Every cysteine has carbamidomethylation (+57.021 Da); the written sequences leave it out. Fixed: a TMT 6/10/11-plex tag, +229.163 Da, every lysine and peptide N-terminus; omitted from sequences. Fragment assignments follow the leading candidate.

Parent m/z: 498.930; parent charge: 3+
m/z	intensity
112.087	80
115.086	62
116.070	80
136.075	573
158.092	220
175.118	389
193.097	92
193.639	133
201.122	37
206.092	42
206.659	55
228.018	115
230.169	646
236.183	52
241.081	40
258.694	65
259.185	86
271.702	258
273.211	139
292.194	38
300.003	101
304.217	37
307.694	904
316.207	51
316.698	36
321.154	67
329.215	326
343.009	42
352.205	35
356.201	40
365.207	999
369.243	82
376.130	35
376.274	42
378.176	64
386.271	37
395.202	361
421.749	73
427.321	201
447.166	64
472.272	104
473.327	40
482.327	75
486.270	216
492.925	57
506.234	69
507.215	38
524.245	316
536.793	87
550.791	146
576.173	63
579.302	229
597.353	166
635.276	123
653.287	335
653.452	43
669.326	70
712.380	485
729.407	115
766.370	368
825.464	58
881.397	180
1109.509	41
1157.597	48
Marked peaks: 175.118 (y1 +R); 395.202 (y3 +GY); 524.245 (y4 +E); 653.287 (y5 +E); 766.370 (y6 +I); 881.397 (y7 +D); 1109.509 (y9 +LD); 386.271 (b1 +R); 193.639 (b1^2+); 307.694 (b3^2+ +LD); 729.407 (b4 +D); 365.207 (b4^2+); 421.749 (b5^2+ +I); 486.270 (b6^2+ +E); 550.791 (b7^2+ +E); 1157.597 (b8 +G); 579.302 (b8^2+); 158.092 (y1-NH3); 321.154 (y2-NH3); 378.176 (y3-NH3); 506.234 (y4-H2O); 507.215 (y4-NH3); 635.276 (y5-H2O); 482.327 (b2-NH3); 597.353 (b3-NH3); 712.380 (b4-NH3); 356.201 (b4-H2O^2+); 825.464 (b5-NH3); 492.925 (prec-H2O^3+); 112.087 (immonium R-NH3); 136.075 (immonium Y); 230.169 (tag ion)
Peptide candidates: {"RLDDIEEGYR": "99%"}
Modifications: only the fixed ones | Theoretical neutral mass: 1493.7677 Da | Protein's organism: Chlamydomonas reinhardtii | Observed mass: 1493.768 Da

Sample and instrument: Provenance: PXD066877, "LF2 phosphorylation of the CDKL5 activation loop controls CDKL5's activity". Species: Chlamydomonas reinhardtii. Recorded for this sample: method: TMT 6-plex, Q Exactive Plus. Digested with trypsin. Spectra were acquired by HCD fragmentation.